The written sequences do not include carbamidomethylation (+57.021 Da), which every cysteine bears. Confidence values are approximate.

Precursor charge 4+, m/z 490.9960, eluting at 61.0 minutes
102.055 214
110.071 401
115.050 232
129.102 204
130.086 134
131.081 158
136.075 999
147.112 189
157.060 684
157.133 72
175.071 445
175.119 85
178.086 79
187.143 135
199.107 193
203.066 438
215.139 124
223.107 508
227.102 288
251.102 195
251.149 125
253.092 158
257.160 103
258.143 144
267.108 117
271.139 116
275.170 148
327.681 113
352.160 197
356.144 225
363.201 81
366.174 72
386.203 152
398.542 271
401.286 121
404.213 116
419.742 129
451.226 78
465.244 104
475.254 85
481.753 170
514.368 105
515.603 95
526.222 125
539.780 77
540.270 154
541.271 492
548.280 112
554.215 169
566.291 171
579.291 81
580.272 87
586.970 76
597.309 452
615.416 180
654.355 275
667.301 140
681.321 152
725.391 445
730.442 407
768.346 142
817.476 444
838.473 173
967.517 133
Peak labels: 102.055 imm E, 110.071 imm H, 129.102 y1-H2O, 130.086 y1-NH3, 147.112 y1, 175.071 a2, 187.143 int. LT-CO, 199.107 int. TP, 203.066 b2, 215.139 int. LT, 227.102 int. PE, 251.149 int. HL, 253.092 int. DH, 257.160 y2-H2O, 258.143 y2-NH3, 267.108 int. HE, 271.139 y4++, 275.170 y2, 327.681 y5++, 352.160 int. VDH, 356.144 int. PEE, 363.201 y6++, 366.174 int. DHL, 386.203 y3-H2O, 398.542 y10+++, 404.213 y3, 419.742 y7++, 451.226 int. AIHE, 465.244 int. VDHL, 475.254 y8-H2O++, 515.603 y13+++, 526.222 a5, 539.780 y9-H2O++, 540.270 y9-NH3++, 541.271 y4, 554.215 b5, 586.970 y15+++, 597.309 y10++, 654.355 y5, 667.301 b6, 725.391 y6, 768.346 b7, 838.473 y7, 967.517 y8
Suggested sequence: SDVDHLTPEELAIHEQK
Match confidence: very strong, 99%
Modified residues: none | Formula: C84H133N23O31 | Calculated mass: 1959.9538 Da | Precursor error: +0.6 ppm | Cleavages seen: 13 of 16 | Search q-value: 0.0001 | Measured neutral mass: 1959.955 Da
Another precursor seems to contribute: YSDTLILR (2+, m/z 490.77): 175.119 y1, 251.102 b2, 401.286 y3, 514.368 y4, 615.416 y5, 730.442 y6, 817.476 y7

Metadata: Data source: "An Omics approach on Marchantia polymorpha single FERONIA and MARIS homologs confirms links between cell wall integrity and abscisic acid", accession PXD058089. The material is from Marchantia polymorpha. The sample: run type: fraction series; material: thallus with rhizoids; pooled conditions: Tak-1, Tak-2, Mpfer-1, Mpmri-1; extract: strong cation exchange fractionation; fraction: SCX fraction 7. The protease used was trypsin. MS2 spectra: HCD, acquired on Q Exactive Plus.